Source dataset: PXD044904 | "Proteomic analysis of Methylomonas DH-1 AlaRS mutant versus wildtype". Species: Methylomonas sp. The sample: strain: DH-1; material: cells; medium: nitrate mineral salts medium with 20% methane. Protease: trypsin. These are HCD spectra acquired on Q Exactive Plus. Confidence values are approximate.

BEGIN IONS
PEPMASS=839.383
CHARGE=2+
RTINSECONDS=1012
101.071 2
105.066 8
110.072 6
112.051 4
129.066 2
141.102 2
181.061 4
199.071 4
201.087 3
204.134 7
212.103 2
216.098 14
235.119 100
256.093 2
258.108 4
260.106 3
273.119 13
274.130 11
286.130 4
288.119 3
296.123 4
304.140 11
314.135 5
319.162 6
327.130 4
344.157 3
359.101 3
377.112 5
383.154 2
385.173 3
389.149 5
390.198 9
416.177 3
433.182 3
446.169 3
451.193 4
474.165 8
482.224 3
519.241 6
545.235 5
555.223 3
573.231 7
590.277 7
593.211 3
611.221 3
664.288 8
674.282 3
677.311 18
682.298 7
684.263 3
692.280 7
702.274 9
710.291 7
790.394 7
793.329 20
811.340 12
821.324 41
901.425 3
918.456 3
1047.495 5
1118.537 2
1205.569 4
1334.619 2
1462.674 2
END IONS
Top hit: SQGAESAEQISAEADK[Carbamidomethyl] (0.50); SQGAESAEQISAEAD[Carbamidomethyl]K (0.25)
Same sequence; the site is what is uncertain.
Precursor neutral mass: 1676.751 Da
Peak labels, taking the likeliest candidate: y1 at 204.134, y2 at 319.162, y3 at 390.198, y4 at 519.241, y5 at 590.277, y6 at 677.311, y7 at 790.394, y8 at 918.456, y9 at 1047.495, y10 at 1118.537, y11 at 1205.569, y12 at 1334.619, y14 at 1462.674, b2 at 216.098, b3 at 273.119, b4 at 344.157, y8-NH3 at 901.425, b2-NH3 at 199.071, b3-NH3 at 256.093, b4-NH3 at 327.130, int. GAE at 258.108, int. AES at 288.119, int. SAEQ at 416.177, immonium Q at 101.071